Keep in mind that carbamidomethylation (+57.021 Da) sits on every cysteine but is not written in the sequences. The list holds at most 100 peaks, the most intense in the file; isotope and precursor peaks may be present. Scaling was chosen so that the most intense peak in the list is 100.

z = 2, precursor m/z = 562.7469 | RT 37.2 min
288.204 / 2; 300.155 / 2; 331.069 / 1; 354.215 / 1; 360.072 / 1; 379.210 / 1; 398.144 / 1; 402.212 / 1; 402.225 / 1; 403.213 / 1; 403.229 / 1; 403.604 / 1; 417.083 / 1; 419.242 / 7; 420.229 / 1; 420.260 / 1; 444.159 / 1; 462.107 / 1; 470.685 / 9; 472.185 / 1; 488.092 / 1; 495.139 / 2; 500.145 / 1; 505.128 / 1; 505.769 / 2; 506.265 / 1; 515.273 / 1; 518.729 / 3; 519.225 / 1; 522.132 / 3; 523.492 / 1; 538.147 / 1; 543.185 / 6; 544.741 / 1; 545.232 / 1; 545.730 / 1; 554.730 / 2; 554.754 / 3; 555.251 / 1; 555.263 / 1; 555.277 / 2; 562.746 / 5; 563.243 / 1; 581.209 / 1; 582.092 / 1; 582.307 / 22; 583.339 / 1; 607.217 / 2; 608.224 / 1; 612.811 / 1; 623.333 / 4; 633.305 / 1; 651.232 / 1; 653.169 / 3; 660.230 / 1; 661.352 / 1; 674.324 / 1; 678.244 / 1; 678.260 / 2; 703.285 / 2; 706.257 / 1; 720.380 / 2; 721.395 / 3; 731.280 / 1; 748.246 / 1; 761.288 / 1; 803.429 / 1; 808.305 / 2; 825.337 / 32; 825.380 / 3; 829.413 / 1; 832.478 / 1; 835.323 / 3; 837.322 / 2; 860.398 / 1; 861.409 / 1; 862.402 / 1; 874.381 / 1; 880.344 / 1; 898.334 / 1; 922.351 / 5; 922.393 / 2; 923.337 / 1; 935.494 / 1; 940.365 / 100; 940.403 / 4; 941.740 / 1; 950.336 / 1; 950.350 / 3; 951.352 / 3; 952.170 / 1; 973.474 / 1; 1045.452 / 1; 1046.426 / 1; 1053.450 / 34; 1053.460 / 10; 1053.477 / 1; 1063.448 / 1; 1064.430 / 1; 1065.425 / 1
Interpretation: ALDY[+79.9663]YMLR (confidence 99%)
Modified residues: phosphorylation on Y4; Error: +1.7 ppm; Matched intensity: 66%; Cleavages seen: 6 of 7; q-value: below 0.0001; Protein match: Talin-1 (TLN1, Q9Y490); Organism: Homo sapiens; Observed mass: 1123.479 Da
Matched peaks: y(2) 288.204, b(3) 300.155, y(3) 419.242, y(6)++ 470.685, b(4) 543.185, precursor++ 562.746, precursor++ 13C 563.243, y(4) 582.307, int DY[+79.9663]YM 653.169, y(5)-NH3 808.305, y(5) 825.337, y(6)-H2O 922.351, y(6)-NH3 923.337, y(6) 940.365, y(7) 1053.450

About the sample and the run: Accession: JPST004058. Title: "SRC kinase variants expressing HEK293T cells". Source species: Homo sapiens. Experimental condition: strain: HEK293T; material: cell lysate; extract: TiO2 phosphopeptide enrichment. The protein sample was treated with trypsin for digestion.